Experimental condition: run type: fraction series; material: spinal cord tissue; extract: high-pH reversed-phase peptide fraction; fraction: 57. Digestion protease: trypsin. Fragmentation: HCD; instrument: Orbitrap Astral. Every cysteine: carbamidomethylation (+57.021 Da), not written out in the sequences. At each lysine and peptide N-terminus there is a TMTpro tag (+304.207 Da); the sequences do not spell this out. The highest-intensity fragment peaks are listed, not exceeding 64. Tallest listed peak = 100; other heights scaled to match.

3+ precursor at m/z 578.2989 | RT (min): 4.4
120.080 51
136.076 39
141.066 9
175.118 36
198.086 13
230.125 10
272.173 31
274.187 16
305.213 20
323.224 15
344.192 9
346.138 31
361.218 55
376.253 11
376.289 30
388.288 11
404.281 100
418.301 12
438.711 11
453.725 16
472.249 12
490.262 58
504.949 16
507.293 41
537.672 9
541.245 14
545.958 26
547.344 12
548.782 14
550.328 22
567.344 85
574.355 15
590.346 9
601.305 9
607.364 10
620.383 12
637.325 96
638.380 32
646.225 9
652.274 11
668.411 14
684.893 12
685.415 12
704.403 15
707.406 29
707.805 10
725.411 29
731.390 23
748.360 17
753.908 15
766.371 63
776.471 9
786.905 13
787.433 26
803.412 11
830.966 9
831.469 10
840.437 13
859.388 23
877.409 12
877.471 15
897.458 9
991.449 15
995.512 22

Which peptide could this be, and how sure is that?
VYASNQEFESVR
Confidence: 99%
Lower-ranked matches: n/a

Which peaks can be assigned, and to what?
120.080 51 imm F
136.076 39 imm Y
141.066 9 ?
175.118 36 y1
198.086 13 ?
230.125 10 ?
272.173 31 ?
274.187 16 y2
305.213 20 cleaved tag
323.224 15 ?
344.192 9 y3-17
346.138 31 ?
361.218 55 y3
376.253 11 ?
376.289 30 a1
388.288 11 ?
404.281 100 b1
418.301 12 ?
438.711 11 y7-18^2
453.725 16 ?
472.249 12 y4-18
490.262 58 y4
504.949 16 ?
507.293 41 ?
537.672 9 ?
541.245 14 ?
545.958 26 ?
547.344 12 ?
548.782 14 ?
550.328 22 ?
567.344 85 b2
574.355 15 ?
590.346 9 ?
601.305 9 ?
607.364 10 ?
620.383 12 ?
637.325 96 y5
638.380 32 b3
646.225 9 ?
652.274 11 ?
668.411 14 ?
684.893 12 ?
685.415 12 ?
704.403 15 ?
707.406 29 b4-18
707.805 10 ?
725.411 29 b4
731.390 23 ?
748.360 17 y6-18
753.908 15 ?
766.371 63 y6
776.471 9 ?
786.905 13 ?
787.433 26 ?
803.412 11 ?
830.966 9 ?
831.469 10 ?
840.437 13 ?
859.388 23 ?
877.409 12 y7-17
877.471 15 ?
897.458 9 ?
991.449 15 y8-17
995.512 22 ?

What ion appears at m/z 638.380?
The ion observed at m/z 638.380 is b3. It represents the first 3 residues (VYA), charge 1+.

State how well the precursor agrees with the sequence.
The calculated m/z is 578.2990, so the error is -0.2 ppm.

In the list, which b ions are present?
b1, b2, b3 and b4.

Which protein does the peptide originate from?
Ubiquitin carboxyl-terminal hydrolase 47 (USP47, Q96K76), residues 1085 to 1096.